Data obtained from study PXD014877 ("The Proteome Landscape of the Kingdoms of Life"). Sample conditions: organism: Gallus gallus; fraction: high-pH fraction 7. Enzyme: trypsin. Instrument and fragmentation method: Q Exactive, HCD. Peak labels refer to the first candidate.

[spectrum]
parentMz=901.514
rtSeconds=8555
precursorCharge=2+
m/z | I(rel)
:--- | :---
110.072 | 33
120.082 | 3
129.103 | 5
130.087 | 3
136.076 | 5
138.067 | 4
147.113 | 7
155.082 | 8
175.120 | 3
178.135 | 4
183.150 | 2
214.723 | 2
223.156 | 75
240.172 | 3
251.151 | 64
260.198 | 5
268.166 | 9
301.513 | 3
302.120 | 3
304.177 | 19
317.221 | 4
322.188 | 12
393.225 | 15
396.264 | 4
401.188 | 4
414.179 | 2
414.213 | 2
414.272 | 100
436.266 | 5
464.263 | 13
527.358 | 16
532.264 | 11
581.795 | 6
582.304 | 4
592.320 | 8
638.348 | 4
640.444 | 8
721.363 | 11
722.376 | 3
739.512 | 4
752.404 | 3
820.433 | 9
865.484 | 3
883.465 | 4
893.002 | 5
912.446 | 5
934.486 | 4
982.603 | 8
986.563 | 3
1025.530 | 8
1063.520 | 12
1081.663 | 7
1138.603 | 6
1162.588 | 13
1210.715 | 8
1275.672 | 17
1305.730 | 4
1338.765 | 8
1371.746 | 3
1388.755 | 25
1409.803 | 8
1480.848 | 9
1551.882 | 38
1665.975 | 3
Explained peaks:
  147.113 y1 +K
  260.198 y2 +L
  317.221 y3 +G
  414.272 y4 +P
  527.358 y5 +L
  640.444 y6 +L
  739.512 y7 +V
  982.603 y9 +NE
  1081.663 y10 +V
  1210.715 y11 +E
  1338.765 y12 +Q
  1409.803 y13 +A
  1480.848 y14 +A
  1551.882 y15 +A
  251.151 b2 +HI
  322.188 b3 +A
  393.225 b4 +A
  464.263 b5 +A
  592.320 b6 +Q
  721.363 b7 +E
  820.433 b8 +V
  934.486 b9 +N
  1063.520 b10 +E
  532.264 b10++
  1162.588 b11 +V
  581.795 b11++
  1275.672 b12 +L
  1388.755 b13 +L
  129.103 y1-H2O
  130.087 y1-NH3
  396.264 y4-H2O
  304.177 b3-H2O
  223.156 a2
  436.266 a5
  893.002 precursor-NH3++
  155.082 internal PG
  268.166 internal LPG
  110.072 immonium H
Possible identities:
  HIAAAQEVNEVLLPGLK, very high, 99%
Mods: none
Elemental formula: C81H136N22O24
Monoisotopic mass: 1801.0098 Da
Share of listed intensity explained: 87%
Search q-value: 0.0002
Protein match: Fumarate hydratase, mitochondrial (FH, A0A8V0Y9B0)